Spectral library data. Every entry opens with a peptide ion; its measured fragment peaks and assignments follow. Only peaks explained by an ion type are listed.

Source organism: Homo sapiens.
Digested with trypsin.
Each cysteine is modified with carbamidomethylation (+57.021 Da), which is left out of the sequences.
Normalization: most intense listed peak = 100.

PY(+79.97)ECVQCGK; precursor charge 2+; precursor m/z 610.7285
492.226 = 100 <y_4+> | 1123.394 = 98 <y_8+> | 729.229 = 93 <b_5+> | 630.162 = 83 <b_4+> | 470.128 = 76 <b_3+> | 341.095 = 66 <b_2+> | 857.290 = 62 <b_6+> | 751.323 = 51 <y_6+> | 880.368 = 41 <y_7+> | 602.164 = 38 <a_4+> |
442.135 = 36 <a_3+> | 602.219 = 24 <precursor-NH3++> | 1074.351 = 23 <b_8+>
ID confidence: high